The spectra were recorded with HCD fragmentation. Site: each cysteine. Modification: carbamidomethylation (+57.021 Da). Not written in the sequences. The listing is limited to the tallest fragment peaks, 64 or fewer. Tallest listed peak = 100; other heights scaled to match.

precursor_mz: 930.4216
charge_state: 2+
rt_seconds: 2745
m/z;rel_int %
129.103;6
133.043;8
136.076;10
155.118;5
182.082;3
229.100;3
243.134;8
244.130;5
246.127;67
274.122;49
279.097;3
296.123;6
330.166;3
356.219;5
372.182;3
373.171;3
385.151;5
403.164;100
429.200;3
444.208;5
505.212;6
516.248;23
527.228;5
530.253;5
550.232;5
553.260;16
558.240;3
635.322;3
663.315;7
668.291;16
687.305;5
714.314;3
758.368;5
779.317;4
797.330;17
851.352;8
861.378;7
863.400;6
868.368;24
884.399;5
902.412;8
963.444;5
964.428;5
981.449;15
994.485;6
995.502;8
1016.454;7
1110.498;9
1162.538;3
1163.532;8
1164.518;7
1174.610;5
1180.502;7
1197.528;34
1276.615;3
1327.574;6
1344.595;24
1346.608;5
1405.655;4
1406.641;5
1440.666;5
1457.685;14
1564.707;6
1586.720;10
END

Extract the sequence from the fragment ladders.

The precursor at m/z 930.4216 with charge 2+ has a neutral mass of 1858.829 Da.

y series (read from the C-terminus; start 19.018, water plus a proton):
y1 182.082: +163.064 = Y
y2 296.123: +114.041 = N
y4 553.260: +257.137 = maybe E + K, or R + T; order not shown
y5 668.291: +115.031 = D
y6 797.330: +129.039 = E
y7 868.368: +71.038 = A
y8 981.449: +113.081 = L/I
y9 1110.498: +129.049 = E
y10 1197.528: +87.030 = S
y11 1344.595: +147.067 = F
y12 1457.685: +113.090 = L/I
y13 1586.720: +129.035 = E
Gap from the last y ion to MH+: 273.12 = maybe C(+57.02) + L/I, or S + W; order not shown

Take a proton (1.007) as the start and read the b series from the N-terminus:
b2 274.122: +273.115 = maybe C(+57.02) + L/I, or S + W; order not shown
b3 403.164: +129.042 = E
b4 516.248: +113.084 = L/I
b5 663.315: +147.067 = F
b ion 1564.707: +901.392 = residues left unassigned
What is left from the last b ion to MH+ less water: 277.12 = maybe N + Y; order not shown

These singly charged ions give only part of the sequence: [273.115 Da]ELFSELAED[257.137 Da]NY. Leu and Ile weigh the same, so both are written L.

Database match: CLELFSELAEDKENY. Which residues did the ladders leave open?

273.115 Da is C[Carbamidomethyl]L, whose residues add up to 273.115.
257.137 Da is KE, whose residues add up to 257.138.
Whole peptide: calculated 1858.829 Da, measured 1858.829.

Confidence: 0.99
Peak assignments:
a1+	133.043
imm. Y	136.076
y1+	182.082
int(LE)	243.134
int(DK)	244.130
a2+	246.127
b2+	274.122
y2-NH3+	279.097
y2+	296.123
int(SEL)	330.166
int(LEL)	356.219
int(EDK)	373.171
b3-H2O+	385.151
b3+	403.164
int(LAED)	429.200
int(AEDK)	444.208
b4+	516.248
y4+	553.260
a5+	635.322
b5+	663.315
y5+	668.291
y6-H2O+	779.317
y6+	797.330
y7-NH3+	851.352
b7-H2O+	861.378
y7+	868.368
y8-H2O+	963.444
y8-NH3+	964.428
y8+	981.449
y9+	1110.498
y10-NH3+	1180.502
y10+	1197.528
y11-NH3+	1327.574
y11+	1344.595
y12-NH3+	1440.666
y12+	1457.685
b13+	1564.707
y13+	1586.720